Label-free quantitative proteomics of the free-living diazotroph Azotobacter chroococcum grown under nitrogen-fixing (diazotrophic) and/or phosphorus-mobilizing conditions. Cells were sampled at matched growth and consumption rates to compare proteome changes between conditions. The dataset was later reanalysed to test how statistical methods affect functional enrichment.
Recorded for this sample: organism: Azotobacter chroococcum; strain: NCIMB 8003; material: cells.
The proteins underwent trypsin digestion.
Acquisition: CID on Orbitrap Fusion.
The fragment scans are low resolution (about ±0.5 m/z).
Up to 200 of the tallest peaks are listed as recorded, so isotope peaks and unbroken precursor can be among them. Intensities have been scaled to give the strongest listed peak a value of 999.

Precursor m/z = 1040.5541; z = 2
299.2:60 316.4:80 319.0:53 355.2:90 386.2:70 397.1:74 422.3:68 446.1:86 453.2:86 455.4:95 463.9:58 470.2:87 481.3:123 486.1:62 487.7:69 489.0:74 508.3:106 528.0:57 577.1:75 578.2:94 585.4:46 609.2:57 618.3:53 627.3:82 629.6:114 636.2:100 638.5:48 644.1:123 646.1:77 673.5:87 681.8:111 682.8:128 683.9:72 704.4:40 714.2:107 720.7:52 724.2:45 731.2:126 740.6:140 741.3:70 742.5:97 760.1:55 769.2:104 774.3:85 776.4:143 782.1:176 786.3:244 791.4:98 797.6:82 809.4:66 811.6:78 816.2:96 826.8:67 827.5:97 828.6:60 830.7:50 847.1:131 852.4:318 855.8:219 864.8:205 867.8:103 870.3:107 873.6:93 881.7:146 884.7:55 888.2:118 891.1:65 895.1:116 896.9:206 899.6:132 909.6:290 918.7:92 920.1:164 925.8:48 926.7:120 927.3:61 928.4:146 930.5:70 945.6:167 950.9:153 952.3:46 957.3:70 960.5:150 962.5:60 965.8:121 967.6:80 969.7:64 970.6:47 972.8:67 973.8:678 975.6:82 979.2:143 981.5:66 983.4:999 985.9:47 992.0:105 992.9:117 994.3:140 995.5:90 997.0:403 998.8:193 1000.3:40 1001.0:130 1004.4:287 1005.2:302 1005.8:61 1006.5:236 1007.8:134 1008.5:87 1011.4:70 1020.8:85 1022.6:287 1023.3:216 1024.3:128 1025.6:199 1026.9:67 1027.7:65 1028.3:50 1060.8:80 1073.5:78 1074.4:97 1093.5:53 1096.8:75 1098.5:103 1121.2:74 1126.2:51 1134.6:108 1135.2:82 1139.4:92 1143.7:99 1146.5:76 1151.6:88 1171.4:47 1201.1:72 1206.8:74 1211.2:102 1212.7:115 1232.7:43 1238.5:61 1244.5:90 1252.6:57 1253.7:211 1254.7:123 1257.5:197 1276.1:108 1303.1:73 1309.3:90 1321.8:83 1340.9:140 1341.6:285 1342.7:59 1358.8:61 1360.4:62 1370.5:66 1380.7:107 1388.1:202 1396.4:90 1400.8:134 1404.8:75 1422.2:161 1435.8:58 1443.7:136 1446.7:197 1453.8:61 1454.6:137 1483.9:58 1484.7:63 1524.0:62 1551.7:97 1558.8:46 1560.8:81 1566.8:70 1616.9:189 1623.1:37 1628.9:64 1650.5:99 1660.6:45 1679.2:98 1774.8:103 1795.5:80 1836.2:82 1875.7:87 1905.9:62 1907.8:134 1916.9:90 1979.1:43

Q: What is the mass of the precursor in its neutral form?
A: It comes to 2079.094 Da, via (m/z − 1.00728) × 2.

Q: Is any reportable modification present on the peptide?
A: None to report.

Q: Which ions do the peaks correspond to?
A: y3-NH3 386.2, b4-H2O 446.1, b5-H2O 609.2, b5 627.3, y5 629.6, b7-H2O 809.4, b7 827.5, y8 899.6, y17++ 983.4, b11 1252.6, y11 1253.7, y11 iso1 1254.7, y12 1340.9, b12 1380.7, y13-H2O 1435.8, y13 1453.8, y14 1616.9, b16-H2O 1774.8, b17 1905.9

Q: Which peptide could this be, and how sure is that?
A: DGKYYLSPEQAQAILDLR
ID confidence: 99%
Also possible: none

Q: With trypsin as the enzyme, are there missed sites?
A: 1 altogether: after K3.